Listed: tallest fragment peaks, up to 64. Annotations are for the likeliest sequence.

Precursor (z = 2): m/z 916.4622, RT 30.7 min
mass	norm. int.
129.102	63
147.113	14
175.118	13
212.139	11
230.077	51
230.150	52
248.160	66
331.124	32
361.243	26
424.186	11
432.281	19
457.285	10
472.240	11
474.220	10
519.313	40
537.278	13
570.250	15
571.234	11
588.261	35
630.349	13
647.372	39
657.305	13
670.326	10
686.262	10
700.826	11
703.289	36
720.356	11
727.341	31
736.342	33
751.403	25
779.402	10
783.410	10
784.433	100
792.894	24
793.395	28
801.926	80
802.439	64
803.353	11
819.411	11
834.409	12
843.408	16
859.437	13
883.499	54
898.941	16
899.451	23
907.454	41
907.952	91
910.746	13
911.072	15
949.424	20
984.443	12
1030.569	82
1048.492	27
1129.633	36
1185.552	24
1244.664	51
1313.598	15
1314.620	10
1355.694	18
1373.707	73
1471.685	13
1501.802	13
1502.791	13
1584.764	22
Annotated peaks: 129.102 is y1-H2O; 147.113 is y1; 230.077 is b2; 230.150 is y2-H2O; 248.160 is y2; 331.124 is b3; 361.243 is y3; 432.281 is y4; 472.240 is internal-KEDV; 474.220 is internal-DTKE; 519.313 is y5; 570.250 is b5-H2O; 571.234 is b5-NH3; 588.261 is b5; 630.349 is y6-NH3; 647.372 is y6; 657.305 is b11^2+; 686.262 is b6-NH3; 700.826 is b12^2+; 703.289 is b6; 727.341 is b13-H2O^2+; 736.342 is b13^2+; 751.403 is y13^2+; 784.433 is y7; 792.894 is b14^2+; 793.395 is b14^2+ 13C; 801.926 is y14^2+; 834.409 is b15-H2O^2+; 843.408 is b15^2+; 859.437 is y15^2+; 883.499 is y8; 907.454 is p-H2O^2+; 907.952 is p-NH3^2+; 949.424 is b8; 1030.569 is y9; 1048.492 is b9; 1129.633 is y10; 1185.552 is b10; 1244.664 is y11; 1313.598 is b11; 1355.694 is y12-H2O; 1373.707 is y12; 1471.685 is b13; 1501.802 is y13; 1584.764 is b14
Ranking:
1. NDTKEDVFVHQSAITK (prob. 99%)
Mods: none
Monoisotopic mass: 1830.9112 Da
Bonds covered: 15 of 15

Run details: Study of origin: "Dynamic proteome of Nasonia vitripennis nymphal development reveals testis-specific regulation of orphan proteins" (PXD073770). Sample species: Nasonia vitripennis. Proteins were proteolysed with trypsin. Tandem mass spectra were obtained on Q Exactive HF.